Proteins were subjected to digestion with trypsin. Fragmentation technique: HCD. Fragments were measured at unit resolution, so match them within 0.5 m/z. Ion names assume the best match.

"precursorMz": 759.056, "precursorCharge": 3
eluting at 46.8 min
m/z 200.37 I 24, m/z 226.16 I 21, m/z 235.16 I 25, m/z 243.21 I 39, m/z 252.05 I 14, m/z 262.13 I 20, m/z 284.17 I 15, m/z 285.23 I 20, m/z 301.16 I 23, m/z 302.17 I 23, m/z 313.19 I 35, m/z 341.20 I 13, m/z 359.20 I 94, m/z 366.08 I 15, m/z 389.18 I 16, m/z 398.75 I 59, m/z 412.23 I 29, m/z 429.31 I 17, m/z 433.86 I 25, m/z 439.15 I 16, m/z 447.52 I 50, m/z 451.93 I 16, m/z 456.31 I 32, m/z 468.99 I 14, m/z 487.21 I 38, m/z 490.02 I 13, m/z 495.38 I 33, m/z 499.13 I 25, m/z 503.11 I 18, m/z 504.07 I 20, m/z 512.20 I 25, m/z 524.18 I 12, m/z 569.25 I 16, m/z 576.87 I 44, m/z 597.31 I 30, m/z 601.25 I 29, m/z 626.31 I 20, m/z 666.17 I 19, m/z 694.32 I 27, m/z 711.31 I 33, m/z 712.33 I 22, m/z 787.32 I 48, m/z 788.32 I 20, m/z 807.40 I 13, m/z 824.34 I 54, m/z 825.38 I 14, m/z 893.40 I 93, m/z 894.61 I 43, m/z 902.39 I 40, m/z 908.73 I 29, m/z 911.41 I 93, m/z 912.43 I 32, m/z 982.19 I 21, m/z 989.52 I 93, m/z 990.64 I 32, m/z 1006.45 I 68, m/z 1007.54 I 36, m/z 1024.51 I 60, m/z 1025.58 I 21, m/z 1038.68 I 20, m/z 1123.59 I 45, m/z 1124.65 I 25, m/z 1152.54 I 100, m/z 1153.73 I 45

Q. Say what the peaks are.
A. {"y2+": 262.13, "a3+": 285.23, "y5++": 301.16, "b3+": 313.19, "y3-H2O+": 341.20, "y3+": 359.20, "y7++": 451.93, "b8++": 456.31, "y4+": 487.21, "y8++": 495.38, "a5+": 569.25, "y9++": 576.87, "b5+": 597.31, "y5+": 601.25, "y10++": 626.31, "b6-NH3+": 694.32, "b6+": 711.31, "y6+": 787.32, "y6+ 13C": 788.32, "b7-NH3+": 807.40, "b7+": 824.34, "b7+ 13C": 825.38, "b8-H2O+": 893.40, "y7+": 902.39, "y15++": 908.73, "b8+": 911.41, "b8+ 13C": 912.43, "y16++": 982.19, "y8+": 989.52, "y8+ 13C": 990.64, "b9+": 1024.51, "b9+ 13C": 1025.58, "y17++": 1038.68, "b10+": 1123.59, "b10+ 13C": 1124.65, "y9+": 1152.54, "y9+ 13C": 1153.73}

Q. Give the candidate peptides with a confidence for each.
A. {"AQLFHNLSIVYSDWNKPDK": "99%"}

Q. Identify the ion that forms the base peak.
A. Assignment for m/z 1152.54: y9+, i.e. the last 9 residues (YSDWNKPDK), charge 1+.

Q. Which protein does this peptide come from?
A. Regulatory protein RapK (rapK, O34930), residues 215 to 233.

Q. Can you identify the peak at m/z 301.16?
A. Ion: y5++. m/z: 301.16. Corresponds to the last 5 residues (NKPDK), charge 2+.